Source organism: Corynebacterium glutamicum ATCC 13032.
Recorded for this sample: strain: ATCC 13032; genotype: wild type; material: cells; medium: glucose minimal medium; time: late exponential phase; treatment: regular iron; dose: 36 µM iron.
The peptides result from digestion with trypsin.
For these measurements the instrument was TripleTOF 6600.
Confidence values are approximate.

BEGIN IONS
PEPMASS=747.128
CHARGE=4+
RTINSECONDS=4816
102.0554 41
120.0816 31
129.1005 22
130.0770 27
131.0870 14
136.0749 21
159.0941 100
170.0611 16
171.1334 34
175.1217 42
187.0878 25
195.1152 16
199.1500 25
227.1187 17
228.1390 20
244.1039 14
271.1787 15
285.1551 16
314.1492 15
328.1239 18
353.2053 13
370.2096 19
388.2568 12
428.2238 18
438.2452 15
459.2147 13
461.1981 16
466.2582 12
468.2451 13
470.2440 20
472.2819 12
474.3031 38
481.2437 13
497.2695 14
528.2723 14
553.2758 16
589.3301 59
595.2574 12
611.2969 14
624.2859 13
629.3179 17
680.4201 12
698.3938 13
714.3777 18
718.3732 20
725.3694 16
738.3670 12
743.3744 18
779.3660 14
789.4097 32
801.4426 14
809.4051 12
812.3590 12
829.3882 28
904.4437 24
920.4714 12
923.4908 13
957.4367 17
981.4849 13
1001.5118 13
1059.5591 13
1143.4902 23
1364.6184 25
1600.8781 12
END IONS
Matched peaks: Imm-E (102.06), Imm-F (120.08), Imm-W (159.09), y_1 (175.12), y_2-17 (271.18), internal LNG (285.16), b_5-17 (466.26), y_4 (474.30), y_5 (589.33), y_6 (718.37), y_18(3+) (725.37), y_7 (789.41), y_14(2+) (809.41), y_8 (904.44), b_9-18 (923.49), y_12 (1364.62)
Top hit: VVLNGIDTELWQPRPTFDDAEDSVLR 90%
Calculated monoisotopic mass: 2984.4880 Da
From protein: Predicted glycosyltransferases (Cgl1117, Q8NRD5)
Taxon: Corynebacterium glutamicum
Precursor neutral mass: 2984.483 Da
Residues whose order the peaks leave open: V1-T8, E9-Q12, P13-R14, P15-D18, S23-L25